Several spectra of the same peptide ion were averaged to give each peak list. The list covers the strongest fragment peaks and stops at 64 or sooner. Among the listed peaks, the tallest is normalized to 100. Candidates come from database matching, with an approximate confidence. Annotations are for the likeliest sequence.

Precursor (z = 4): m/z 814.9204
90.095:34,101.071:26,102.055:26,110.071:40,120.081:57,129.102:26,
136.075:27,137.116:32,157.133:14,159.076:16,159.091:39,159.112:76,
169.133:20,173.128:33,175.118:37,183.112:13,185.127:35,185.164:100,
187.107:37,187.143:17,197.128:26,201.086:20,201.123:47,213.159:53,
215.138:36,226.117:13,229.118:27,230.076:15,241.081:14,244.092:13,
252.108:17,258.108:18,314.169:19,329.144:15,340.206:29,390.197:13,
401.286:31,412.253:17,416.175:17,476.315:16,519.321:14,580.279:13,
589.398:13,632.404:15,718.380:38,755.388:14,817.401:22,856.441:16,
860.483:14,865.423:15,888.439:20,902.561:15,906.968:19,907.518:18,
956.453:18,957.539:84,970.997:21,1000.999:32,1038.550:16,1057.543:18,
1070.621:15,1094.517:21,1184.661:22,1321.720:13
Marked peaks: 102.055 (imm E); 110.071 (imm H); 159.091 (imm W); 175.118 (y1); 401.286 (y3); 860.483 (y8); 957.539 (y9); 1070.621 (y10); 1184.661 (y11); 1321.720 (y12)
Best match: NPVTNSGR(-17.03)VLEELEDWLHNLPGTSVDILR (fairly high, 90%)
Elemental formula: C143H226N40O47
Explained intensity: 19%

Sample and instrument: Species sampled: Escherichia coli. Fragmentation: HCD.